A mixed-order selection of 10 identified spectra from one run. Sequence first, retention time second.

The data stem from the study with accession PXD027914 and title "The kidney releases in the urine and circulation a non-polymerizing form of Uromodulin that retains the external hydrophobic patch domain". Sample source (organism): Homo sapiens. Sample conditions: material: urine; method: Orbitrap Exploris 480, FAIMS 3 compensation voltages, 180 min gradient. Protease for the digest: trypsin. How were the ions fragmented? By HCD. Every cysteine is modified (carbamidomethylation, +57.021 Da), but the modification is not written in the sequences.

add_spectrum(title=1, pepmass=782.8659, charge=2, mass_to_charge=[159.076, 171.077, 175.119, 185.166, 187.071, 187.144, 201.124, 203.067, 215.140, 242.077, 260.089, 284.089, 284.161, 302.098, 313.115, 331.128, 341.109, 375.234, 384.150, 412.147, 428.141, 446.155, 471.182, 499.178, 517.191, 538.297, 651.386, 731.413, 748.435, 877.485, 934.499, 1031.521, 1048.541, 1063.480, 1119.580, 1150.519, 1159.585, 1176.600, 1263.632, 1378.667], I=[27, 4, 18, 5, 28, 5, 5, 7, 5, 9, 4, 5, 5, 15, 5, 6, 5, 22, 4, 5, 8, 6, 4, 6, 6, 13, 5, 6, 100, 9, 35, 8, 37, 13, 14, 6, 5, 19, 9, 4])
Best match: DADSGANGEPLYSIR
Est. probability: 0.99
Fragment assignments:
- a2, 159.076
- y1, 175.119
- b2, 187.071
- SI internal, 201.124
- DS internal, 203.067
- DSG-H2O internal, 242.077
- DSG internal, 260.089
- b3-H2O, 284.089
- b3, 302.098
- y3, 375.234
- b5-H2O, 428.141
- b5, 446.155
- b6-H2O, 499.178
- b6, 517.191
- y4, 538.297
- y5, 651.386
- y6-NH3, 731.413
- y6, 748.435
- y7, 877.485
- y8, 934.499
- y9-NH3, 1031.521
- y9, 1048.541
- y10, 1119.580
- y11, 1176.600
- y12, 1263.632
- y13, 1378.667
Eluted at 58.9 min

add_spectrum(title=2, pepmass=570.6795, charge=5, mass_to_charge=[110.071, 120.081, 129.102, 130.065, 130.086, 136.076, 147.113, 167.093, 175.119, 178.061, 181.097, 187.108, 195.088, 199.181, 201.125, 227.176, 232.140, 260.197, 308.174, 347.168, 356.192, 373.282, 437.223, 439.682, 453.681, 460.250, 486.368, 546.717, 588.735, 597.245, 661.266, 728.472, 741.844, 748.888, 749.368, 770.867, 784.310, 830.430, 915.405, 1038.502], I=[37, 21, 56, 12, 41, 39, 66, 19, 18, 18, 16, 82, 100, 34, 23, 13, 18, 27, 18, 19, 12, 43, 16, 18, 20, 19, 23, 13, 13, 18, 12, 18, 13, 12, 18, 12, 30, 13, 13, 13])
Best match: GHIEDCGHWTQMDKPTEVNQILIK
Est. probability: 0.99
Fragment assignments:
- imm(H), 110.071
- y1-H2O, 129.102
- y1-NH3, 130.086
- y1, 147.113
- a2, 167.093
- b2, 195.088
- IL-CO internal, 199.181
- IL internal, 227.176
- y2, 260.197
- b3, 308.174
- NQI internal, 356.192
- y3, 373.282
- b4, 437.223
- b8++, 453.681
- y4, 486.368
- b9++, 546.717
- b10++, 597.245
- b11++, 661.266
- y6, 728.472
- b13++, 784.310
Eluted at 65.3 min

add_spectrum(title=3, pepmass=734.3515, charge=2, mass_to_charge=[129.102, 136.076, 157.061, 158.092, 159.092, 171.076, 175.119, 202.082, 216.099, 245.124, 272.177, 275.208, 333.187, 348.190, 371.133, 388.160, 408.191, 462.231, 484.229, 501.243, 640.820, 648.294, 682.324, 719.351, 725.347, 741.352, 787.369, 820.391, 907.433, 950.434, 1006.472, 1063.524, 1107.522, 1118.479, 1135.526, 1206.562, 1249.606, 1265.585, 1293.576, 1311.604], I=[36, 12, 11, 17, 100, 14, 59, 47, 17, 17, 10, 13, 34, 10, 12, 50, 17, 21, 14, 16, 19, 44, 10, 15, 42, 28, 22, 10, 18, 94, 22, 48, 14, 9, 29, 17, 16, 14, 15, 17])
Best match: SNWIYRGEEASR
Est. probability: 0.99
Fragment assignments:
- imm(Y), 136.076
- y1-NH3, 158.092
- imm(W), 159.092
- y1, 175.119
- b2, 202.082
- y2-NH3, 245.124
- y3, 333.187
- b3-NH3, 371.133
- b3, 388.160
- y4, 462.231
- y8++, 484.229
- b4, 501.243
- y6, 648.294
- y11-NH3++, 682.324
- parent-H2O++, 725.347
- y7-NH3, 787.369
- y8-NH3, 950.434
- b8, 1006.472
- y9-NH3, 1063.524
- a9, 1107.522
- b9-NH3, 1118.479
- b9, 1135.526
- b10, 1206.562
- y10-NH3, 1249.606
- a11, 1265.585
- b11, 1293.576
Eluted at 27.8 min

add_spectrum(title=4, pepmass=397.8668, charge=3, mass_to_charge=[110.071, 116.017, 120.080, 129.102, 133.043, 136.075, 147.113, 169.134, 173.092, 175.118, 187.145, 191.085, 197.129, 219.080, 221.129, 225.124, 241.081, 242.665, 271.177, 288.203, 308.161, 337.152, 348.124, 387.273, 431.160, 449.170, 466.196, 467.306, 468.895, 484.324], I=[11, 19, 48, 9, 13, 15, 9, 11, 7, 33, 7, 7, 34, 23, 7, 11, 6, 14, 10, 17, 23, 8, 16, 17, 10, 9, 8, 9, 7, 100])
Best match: M(+15.99)AETCVPVLR
Est. probability: 0.99
Fragment assignments:
- imm(C(cam)), 133.043
- VP-CO internal, 169.134
- y1, 175.118
- a2, 191.085
- VP internal, 197.129
- b2, 219.080
- y4++, 242.665
- y2-NH3, 271.177
- y2, 288.203
- b3, 348.124
- y3, 387.273
- b4-H2O, 431.160
- b4, 449.170
- y4, 484.324
Eluted at 48.4 min

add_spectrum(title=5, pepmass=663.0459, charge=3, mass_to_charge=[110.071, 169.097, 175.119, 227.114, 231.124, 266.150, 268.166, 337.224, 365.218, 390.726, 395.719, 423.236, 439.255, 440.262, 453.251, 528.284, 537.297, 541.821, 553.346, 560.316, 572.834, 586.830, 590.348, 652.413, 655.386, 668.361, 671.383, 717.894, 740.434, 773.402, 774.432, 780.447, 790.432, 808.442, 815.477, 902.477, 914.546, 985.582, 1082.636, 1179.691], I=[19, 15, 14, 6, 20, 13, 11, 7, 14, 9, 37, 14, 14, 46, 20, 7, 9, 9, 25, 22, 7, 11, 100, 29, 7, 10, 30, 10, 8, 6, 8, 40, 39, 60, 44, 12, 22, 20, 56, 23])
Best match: SREVAKHPPAVYVLPPAR
Est. probability: 0.99
Fragment assignments:
- imm(H), 110.071
- PA internal, 169.097
- y1, 175.119
- b2-NH3, 227.114
- PPA internal, 266.150
- PAV internal, 268.166
- PPAV internal, 365.218
- b7-H2O++, 395.719
- y4-NH3, 423.236
- y4, 440.262
- b8++, 453.251
- PPAVY internal, 528.284
- b10++, 537.297
- y10++, 541.821
- y5, 553.346
- b11++, 586.830
- y11++, 590.348
- y6, 652.413
- b12++, 668.361
- b6, 671.383
- b13++, 717.894
- b14++, 774.432
- a7, 780.447
- b7-H2O, 790.432
- b7, 808.442
- y7, 815.477
- y8, 914.546
- y9, 985.582
- y10, 1082.636
- y11, 1179.691
Eluted at 29.6 min

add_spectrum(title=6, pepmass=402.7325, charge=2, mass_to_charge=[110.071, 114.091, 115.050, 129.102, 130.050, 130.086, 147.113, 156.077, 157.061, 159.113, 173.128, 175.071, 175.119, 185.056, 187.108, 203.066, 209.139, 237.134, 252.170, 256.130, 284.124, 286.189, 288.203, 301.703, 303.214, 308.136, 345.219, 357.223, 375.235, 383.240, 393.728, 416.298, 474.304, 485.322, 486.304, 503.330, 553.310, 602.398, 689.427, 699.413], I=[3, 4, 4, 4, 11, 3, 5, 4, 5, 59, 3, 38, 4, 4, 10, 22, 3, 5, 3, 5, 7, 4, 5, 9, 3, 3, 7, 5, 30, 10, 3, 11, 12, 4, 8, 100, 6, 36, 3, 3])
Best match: DSVSLRK
Est. probability: 0.99
Fragment assignments:
- y1-H2O, 129.102
- y1-NH3, 130.086
- y1, 147.113
- SV-CO internal, 159.113
- a2, 175.071
- b2-H2O, 185.056
- SV internal, 187.108
- b2, 203.066
- y4++, 252.170
- b3-H2O, 284.124
- y2-NH3, 286.189
- y5++, 301.703
- y2, 303.214
- y6++, 345.219
- SLR internal, 357.223
- parent-H2O++, 393.728
- y3, 416.298
- y4-H2O, 485.322
- y4-NH3, 486.304
- y4, 503.330
- y5, 602.398
- y6, 689.427
Eluted at 13.1 min

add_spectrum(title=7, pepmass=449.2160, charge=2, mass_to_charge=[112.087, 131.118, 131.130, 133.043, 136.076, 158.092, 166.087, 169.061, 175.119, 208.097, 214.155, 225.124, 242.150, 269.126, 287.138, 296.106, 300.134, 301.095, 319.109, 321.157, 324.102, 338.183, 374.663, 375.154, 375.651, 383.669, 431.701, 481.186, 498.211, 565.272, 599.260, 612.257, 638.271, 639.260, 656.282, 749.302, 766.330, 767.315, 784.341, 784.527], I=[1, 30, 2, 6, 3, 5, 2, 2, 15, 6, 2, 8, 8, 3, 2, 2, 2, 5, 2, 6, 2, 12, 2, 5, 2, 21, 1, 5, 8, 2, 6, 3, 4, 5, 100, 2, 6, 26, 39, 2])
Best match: IQGTCYR
Est. probability: 0.99
Fragment assignments:
- imm(R-NH3), 112.087
- imm(C(cam)), 133.043
- imm(Y), 136.076
- y1-NH3, 158.092
- y1, 175.119
- a2, 214.155
- b2-NH3, 225.124
- b2, 242.150
- CY-CO internal, 296.106
- y4++, 300.134
- GTC-H2O internal, 301.095
- GTC internal, 319.109
- y2-NH3, 321.157
- CY internal, 324.102
- y2, 338.183
- y6-H2O++, 383.669
- y3-NH3, 481.186
- y3, 498.211
- y4, 599.260
- y5-H2O, 638.271
- y5-NH3, 639.260
- y5, 656.282
- y6-H2O, 766.330
- y6-NH3, 767.315
- y6, 784.341
Eluted at 15.8 min

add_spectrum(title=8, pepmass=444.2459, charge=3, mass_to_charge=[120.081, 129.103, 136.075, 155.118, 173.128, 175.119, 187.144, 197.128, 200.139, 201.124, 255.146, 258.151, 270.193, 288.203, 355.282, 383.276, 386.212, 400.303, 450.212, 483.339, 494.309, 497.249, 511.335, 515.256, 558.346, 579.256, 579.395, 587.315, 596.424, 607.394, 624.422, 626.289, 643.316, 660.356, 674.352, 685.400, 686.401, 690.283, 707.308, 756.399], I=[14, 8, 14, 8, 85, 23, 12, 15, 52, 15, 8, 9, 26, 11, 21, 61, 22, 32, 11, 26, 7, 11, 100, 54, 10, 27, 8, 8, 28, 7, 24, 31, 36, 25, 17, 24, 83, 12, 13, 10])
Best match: RLLQLQEQM(+15.99)R
Est. probability: 0.99
Fragment assignments:
- y1, 175.119
- b2, 270.193
- a3, 355.282
- b3, 383.276
- y3-CH4SO, 386.212
- y3, 450.212
- a4, 483.339
- b4-NH3, 494.309
- b4, 511.335
- y4-CH4SO, 515.256
- y4, 579.256
- a5, 596.424
- b5-NH3, 607.394
- b5, 624.422
- y5-CH4SO, 643.316
- y5-NH3, 690.283
- y5, 707.308
- y6-CH4SO, 756.399
Eluted at 24.1 min

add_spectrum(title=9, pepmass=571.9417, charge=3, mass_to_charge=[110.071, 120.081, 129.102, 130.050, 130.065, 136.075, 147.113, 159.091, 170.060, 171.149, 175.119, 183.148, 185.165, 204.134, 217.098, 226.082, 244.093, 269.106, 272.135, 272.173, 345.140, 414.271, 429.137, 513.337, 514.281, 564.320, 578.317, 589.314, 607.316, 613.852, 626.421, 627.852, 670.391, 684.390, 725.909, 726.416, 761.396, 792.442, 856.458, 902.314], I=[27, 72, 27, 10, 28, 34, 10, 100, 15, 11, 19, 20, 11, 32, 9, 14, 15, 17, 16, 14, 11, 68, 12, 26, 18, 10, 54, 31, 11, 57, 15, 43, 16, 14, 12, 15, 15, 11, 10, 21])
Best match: MHCSAEGEWLVPIGK
Est. probability: 0.99
Fragment assignments:
- imm(H), 110.071
- y1-H2O, 129.102
- y1, 147.113
- imm(W), 159.091
- y2, 204.134
- b2, 269.106
- SAEG internal, 345.140
- y4, 414.271
- b3, 429.137
- y5, 513.337
- y6, 626.421
- b8, 902.314
Eluted at 66.6 min

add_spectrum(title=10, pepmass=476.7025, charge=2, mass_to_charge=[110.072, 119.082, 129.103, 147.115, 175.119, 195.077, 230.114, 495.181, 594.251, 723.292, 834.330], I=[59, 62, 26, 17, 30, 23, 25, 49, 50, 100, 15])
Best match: TQEVCCR
Est. probability: 0.99
Fragment assignments:
- y1, 175.119
- b2, 230.114
- y3, 495.181
- y4, 594.251
- y5, 723.292
- y6-NH3, 834.330
Eluted at 6.7 min